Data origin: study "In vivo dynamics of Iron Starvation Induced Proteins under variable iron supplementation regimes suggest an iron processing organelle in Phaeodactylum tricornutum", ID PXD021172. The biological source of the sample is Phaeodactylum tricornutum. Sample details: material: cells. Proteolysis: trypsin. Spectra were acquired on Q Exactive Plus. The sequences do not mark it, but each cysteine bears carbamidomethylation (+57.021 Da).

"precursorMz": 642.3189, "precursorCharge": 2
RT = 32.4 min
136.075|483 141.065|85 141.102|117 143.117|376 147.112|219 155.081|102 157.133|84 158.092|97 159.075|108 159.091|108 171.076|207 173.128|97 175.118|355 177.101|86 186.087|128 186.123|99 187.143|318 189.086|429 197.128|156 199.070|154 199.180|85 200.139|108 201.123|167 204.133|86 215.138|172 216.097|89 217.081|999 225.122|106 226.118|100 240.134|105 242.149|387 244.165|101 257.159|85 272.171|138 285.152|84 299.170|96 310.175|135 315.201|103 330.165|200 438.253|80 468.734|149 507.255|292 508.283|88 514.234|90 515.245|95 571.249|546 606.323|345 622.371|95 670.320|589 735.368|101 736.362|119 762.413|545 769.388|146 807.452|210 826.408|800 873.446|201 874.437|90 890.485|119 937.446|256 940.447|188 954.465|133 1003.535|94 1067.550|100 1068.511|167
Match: SELQGVVGGM[Oxidation]YK (99%)
PTMs: oxidation on M10
Calculated mass: 1282.6227 Da
Precursor error: +0.4 ppm
Cleavages seen: 9 of 11
Protein: 40S ribosomal protein S24 (PTTT1_LOCUS25068, A0A8J9X776)
Residues: 16-27
Protein's organism: Phaeodactylum tricornutum
Order not shown by the fragments: S1-E2, G9-M10
Labelled peaks:
136.075|483(Imm-Y) 141.065|85(?) 141.102|117(?) 143.117|376(?) 147.112|219(y1) 155.081|102(?) 157.133|84(?) 158.092|97(QG-CO internal) 159.075|108(?) 159.091|108(?) 171.076|207(?) 173.128|97(?) 175.118|355(?) 177.101|86(?) 186.087|128(QG internal) 186.123|99(?) 187.143|318(?) 189.086|429(a2) 197.128|156(?) 199.070|154(b2-H2O) 199.180|85(?) 200.139|108(?) 201.123|167(?) 204.133|86(?) 215.138|172(?) 216.097|89(?) 217.081|999(b2) 225.122|106(?) 226.118|100(?) 240.134|105(?) 242.149|387(LQ internal) 244.165|101(?) 257.159|85(?) 272.171|138(?) 285.152|84(QGV internal) 299.170|96(LQG internal) 310.175|135(y2) 315.201|103(?) 330.165|200(b3) 438.253|80(?) 468.734|149(?) 507.255|292(y5-CH4SO) 508.283|88(?) 514.234|90(y4) 515.245|95(b5) 571.249|546(y5) 606.323|345(y6-CH4SO) 622.371|95(?) 670.320|589(y6) 735.368|101(?) 736.362|119(?) 762.413|545(y8-CH4SO) 769.388|146(y7) 807.452|210(?) 826.408|800(y8) 873.446|201(?) 874.437|90(?) 890.485|119(?) 937.446|256(y9-NH3) 940.447|188(?) 954.465|133(y9) 1003.535|94(?) 1067.550|100(y10) 1068.511|167(?)